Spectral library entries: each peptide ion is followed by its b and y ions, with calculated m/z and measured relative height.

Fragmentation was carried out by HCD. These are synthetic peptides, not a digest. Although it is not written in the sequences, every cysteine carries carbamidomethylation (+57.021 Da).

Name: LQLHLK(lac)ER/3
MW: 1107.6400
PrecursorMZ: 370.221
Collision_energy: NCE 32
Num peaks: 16
175.119 257 y1
242.150 185 b2
246.650 16 b4^2
304.162 185 y2
309.184 39 y4^2
355.234 20 b3
377.714 999 y5^2
434.256 599 y6^2
492.293 46 b4
498.285 191 y7^2
504.278 476 y3
605.377 7 b5
617.362 895 y4
754.421 333 y5
805.493 3 b6
867.505 14 y6

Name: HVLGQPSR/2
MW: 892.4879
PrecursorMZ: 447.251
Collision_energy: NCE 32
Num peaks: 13
175.119 389 y1
237.135 541 b2
262.151 13 y2
268.153 2 b5^2
329.188 3 y6^2
350.219 17 b3
359.204 85 y3
407.240 7 b4
487.262 15 y4
535.299 25 b5
544.284 192 y5
657.368 999 y6
756.436 348 y7

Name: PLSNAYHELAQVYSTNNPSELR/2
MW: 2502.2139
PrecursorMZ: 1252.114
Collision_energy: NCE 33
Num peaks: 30
175.119 286 y1
211.144 186 b2
288.203 412 y2
298.176 126 b3
412.219 160 b4
483.256 450 b5
504.278 47 y4
601.330 518 y5
646.320 250 b6
715.373 231 y6
783.378 480 b7
829.416 197 y7
912.421 635 b8
929.458 202 y16^2
930.464 270 y8
1000.479 54 b18^2
1017.496 628 y9
1025.505 431 b9
1096.542 311 b10
1147.046 116 y20^2
1180.559 999 y10
1224.601 287 b11
1279.628 559 y11
1323.669 201 b12
1407.686 682 y12
1478.723 823 y13
1486.733 108 b13
1591.807 664 y14
1720.850 523 y15
1857.909 535 y16

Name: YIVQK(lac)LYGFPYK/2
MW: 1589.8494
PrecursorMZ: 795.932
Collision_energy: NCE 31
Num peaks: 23
147.113 545 y1
277.155 999 b2
310.176 116 y2
376.223 31 b3
407.229 708 y3
409.245 30 b6^2
504.282 65 b4
544.295 62 y8^2
554.297 334 y4
608.324 80 y9^2
611.319 164 y5
704.398 135 b5
714.400 8 y11^2
774.382 296 y6
817.482 83 b6
887.466 378 y7
980.545 13 b7
1037.567 11 b8
1087.582 315 y8
1215.641 291 y9
1314.709 253 y10
1427.793 37 y11
1444.751 9 b11

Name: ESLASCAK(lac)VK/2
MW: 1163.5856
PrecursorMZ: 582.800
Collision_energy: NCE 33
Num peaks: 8
147.113 999 y1
217.082 284 b2
246.181 242 y2
330.166 176 b3
446.297 229 y3
488.235 74 b5
517.334 383 y4
764.397 104 y6

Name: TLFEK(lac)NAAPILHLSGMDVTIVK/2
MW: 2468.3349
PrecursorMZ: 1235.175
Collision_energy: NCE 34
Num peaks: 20
147.113 430 y1
215.139 831 b2
246.181 395 y2
359.265 105 y3
362.207 368 b3
460.313 303 y4
491.250 160 b4
559.381 283 y5
691.366 121 b5
862.470 168 y8
876.446 180 b7
947.483 124 b8
949.502 404 y9
1062.586 339 y10
1199.645 401 y11
1312.729 206 y12
1522.866 999 y14
1593.903 244 y15
1664.940 157 y16
1778.983 131 y17

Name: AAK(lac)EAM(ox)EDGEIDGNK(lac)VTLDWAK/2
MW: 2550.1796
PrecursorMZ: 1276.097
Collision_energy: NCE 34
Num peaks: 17
147.113 167 y1
218.150 377 y2
343.198 718 b3
404.229 700 y3
472.240 366 b4
519.256 619 y4
543.277 192 b5
632.340 359 y5
690.313 144 b6
733.388 999 y6
819.355 116 b7
832.456 494 y7
1032.572 204 y8
1203.637 486 y10
1318.664 515 y11
1431.748 194 y12
1617.812 286 y14

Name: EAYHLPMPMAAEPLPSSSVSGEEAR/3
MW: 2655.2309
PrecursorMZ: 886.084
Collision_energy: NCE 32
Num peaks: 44
175.119 323 y1
188.103 9 y3^2
251.108 8 b4^2
364.150 13 b3
375.199 119 y3
421.697 14 b7^2
461.217 63 y9^2
470.223 286 b8^2
504.241 50 y4
535.744 129 b9^2
553.260 619 y11^2
561.263 130 y5
571.262 202 b10^2
606.781 161 b11^2
609.802 14 y12^2
614.293 406 b5
648.295 272 y6
658.328 80 y13^2
671.302 25 b12^2
722.849 15 y14^2
747.363 54 y7
758.368 30 y15^2
824.897 30 b15^2
834.395 129 y8
842.387 358 b7
911.929 16 b17^2
921.427 126 y9
939.439 46 b8
1008.459 171 y10
1048.495 10 b20^2
1070.480 133 b9
1105.512 999 y11
1141.517 75 b10
1141.527 75 b22^2
1212.554 113 b11
1228.583 30 y23^2
1264.101 18 y24^2
1315.649 495 y13
1341.597 157 b12
1438.649 10 b13
1444.691 24 y14
1515.729 10 y15
1551.733 8 b14
1586.766 22 y16